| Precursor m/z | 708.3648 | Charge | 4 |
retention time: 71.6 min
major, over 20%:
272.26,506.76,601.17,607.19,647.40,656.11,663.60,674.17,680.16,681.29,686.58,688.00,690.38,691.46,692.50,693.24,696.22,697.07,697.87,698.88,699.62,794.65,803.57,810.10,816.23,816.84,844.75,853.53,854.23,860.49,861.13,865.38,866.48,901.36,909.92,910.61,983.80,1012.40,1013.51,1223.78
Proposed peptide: QNPELVKQLAEQNLNVFAM[Oxidation]DM[Oxidation]IPR
Confidence in the match: very likely
Lower-ranked matches: nothing close
PTMs: oxidation on M19 and oxidation on M21; Chemical formula: C122H200N34O39S2; Explained intensity: 31%; Protein match: NAD(P) transhydrogenase, mitochondrial (CGI_10012611, K1QU53); Residues the ladder does not order: Q1-V6, K7-L14, A18-M19, D20-M21, P23-R24
Interpreted peaks: 272.26 (y2 +PR); 647.40 (y5 +DM[Oxidation]I); 865.38 (y7 +AM[Oxidation]); 1012.40 (y8 +F); 681.29 (b6); 803.57 (b14++); 860.49 (b15++ +N); 909.92 (b16++ +V); 983.80 (b17++ +F); 1223.78 (b21++); 663.60 (b6-H2O); 794.65 (y6 or b14-H2O++); 866.48 (y7 isotope); 1013.51 (y8 isotope)

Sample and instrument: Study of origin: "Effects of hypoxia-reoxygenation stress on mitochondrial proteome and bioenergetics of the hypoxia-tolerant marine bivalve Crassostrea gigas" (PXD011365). Source species: Magallana gigas. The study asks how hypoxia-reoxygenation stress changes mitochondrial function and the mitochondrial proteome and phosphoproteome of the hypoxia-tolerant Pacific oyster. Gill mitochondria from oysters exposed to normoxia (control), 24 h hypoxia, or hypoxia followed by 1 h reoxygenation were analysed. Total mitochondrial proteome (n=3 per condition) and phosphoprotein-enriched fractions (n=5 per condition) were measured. Conditions of this sample: material: gill mitochondria. The enzyme used for digestion was trypsin. Fragmentation method: CID. Fragment m/z values are accurate only to about 0.5.